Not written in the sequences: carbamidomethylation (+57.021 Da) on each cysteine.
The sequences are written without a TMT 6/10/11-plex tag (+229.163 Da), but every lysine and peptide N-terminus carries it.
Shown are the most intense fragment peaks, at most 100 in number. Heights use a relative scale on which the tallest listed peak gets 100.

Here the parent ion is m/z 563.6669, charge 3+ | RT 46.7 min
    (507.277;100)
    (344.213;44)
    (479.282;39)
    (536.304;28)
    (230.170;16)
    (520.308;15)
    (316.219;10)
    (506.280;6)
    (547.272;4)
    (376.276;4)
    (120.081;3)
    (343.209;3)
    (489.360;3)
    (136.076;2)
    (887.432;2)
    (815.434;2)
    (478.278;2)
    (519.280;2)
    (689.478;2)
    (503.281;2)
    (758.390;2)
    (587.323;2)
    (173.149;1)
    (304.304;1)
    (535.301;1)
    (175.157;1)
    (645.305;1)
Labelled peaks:
mz,ion
376.276,y1 +K
489.360,y2 +I
689.478,y4 +SL
645.305,b4
758.390,b5 +L
887.432,b6 +E
230.170,whole tag
Best candidate: ENDGLEISLIK
Probability: 90%
Modifications: only the fixed ones
Calculated mass: 1687.9762 Da
Precursor error: +1.6 ppm
Matched intensity: 10%
Bond coverage: 6 of 10
Protein match: NudC domain-containing protein 1 (Nudcd1, A0A9K3Y8F7)
Protein's organism: Rattus norvegicus
Order not fixed by the main ion series: E1-G4, S8-L9

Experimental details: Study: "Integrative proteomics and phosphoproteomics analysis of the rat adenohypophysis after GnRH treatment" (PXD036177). The sample was prepared from Rattus norvegicus. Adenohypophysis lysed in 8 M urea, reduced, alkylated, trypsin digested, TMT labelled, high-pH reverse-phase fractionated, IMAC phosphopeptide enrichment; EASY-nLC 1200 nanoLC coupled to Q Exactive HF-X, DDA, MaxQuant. Sample details: material: adenohypophysis; multiplexed conditions: negative control and GnRH (gonadorelin) treated. Proteins were digested with trypsin. Frag. method: HCD.